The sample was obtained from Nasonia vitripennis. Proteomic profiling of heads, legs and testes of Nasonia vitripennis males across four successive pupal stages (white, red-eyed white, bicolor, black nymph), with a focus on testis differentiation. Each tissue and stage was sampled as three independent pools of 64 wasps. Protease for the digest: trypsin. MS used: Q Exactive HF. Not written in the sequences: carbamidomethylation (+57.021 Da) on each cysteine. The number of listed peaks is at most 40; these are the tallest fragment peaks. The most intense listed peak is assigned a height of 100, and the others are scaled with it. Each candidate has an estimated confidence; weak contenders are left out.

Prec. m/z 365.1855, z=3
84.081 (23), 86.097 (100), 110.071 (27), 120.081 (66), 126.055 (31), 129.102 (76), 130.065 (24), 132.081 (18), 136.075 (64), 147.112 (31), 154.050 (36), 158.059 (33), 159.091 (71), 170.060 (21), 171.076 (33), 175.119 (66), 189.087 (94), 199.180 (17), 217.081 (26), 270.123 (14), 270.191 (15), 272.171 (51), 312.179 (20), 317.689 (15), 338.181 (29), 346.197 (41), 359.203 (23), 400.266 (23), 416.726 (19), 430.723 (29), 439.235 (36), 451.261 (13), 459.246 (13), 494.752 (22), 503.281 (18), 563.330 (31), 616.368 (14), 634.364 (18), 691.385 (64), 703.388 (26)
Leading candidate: SEWGAYKPR
Confidence: 99%
Chemical formula: C50H72N14O14
Mass error: -0.5 ppm
Share of listed intensity explained: 48%
Backbone bonds with an ion: 7 of 8
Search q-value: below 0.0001
From protein: Peptidoglycan-recognition protein (100117452, A0A7M6UDC7)
Position in protein: 37-45
Organism: Nasonia vitripennis
Assignments:
y1 +R: 175.119
y2 +P: 272.171
y3 +K: 400.266
y4 +Y: 563.330
y5 +A: 634.364
y5^2: 317.689
y6 +G: 691.385
y6^2: 346.197
y7^2 +W: 439.235
b2 +SE: 217.081
y7-NH3^2: 430.723
y8-H2O^2: 494.752
a2: 189.087
K-NH3 immonium: 84.081
Y immonium: 136.075
W immonium: 159.091